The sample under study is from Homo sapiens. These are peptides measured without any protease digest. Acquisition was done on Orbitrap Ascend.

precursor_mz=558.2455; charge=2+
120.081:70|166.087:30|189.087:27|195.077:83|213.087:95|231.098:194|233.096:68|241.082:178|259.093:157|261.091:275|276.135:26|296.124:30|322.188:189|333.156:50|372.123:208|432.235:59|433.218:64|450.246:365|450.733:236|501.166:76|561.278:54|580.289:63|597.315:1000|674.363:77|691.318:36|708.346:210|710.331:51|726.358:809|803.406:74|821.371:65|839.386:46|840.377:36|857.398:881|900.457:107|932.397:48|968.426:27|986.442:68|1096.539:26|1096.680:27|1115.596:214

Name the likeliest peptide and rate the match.
  EEMEFQRF: 99%

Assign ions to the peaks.
120.081 [Imm-F] | 166.087 [y1+] | 231.098 [a2+] | 233.096 [int EM-CO] | 241.082 [b2-H2O+] | 259.093 [b2+] | 261.091 [int EM] | 276.135 [int FQ] | 322.188 [y2+] | 372.123 [b3-H2O+] | 432.235 [y3-H2O+] | 433.218 [y3-NH3+] | 450.246 [y3+] | 501.166 [b4-H2O+] | 561.278 [int EFQR] | 580.289 [y4-NH3+] | 597.315 [y4+] | 708.346 [y5-H2O+] | 726.358 [y5+] | 839.386 [y6-H2O+] | 840.377 [y6-NH3+] | 857.398 [y6+] | 932.397 [b7-H2O+] | 968.426 [y7-H2O+] | 986.442 [y7+]

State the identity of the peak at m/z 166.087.
m/z 166.087 represents y1+, namely the last residue (F), charge 1+.

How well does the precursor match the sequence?
The calculated m/z is 558.2449, so the error is +1.0 ppm.

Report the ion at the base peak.
The ion at m/z 597.315 is y4+, corresponding to the last 4 residues (FQRF), charge 1+.

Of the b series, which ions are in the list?
b2.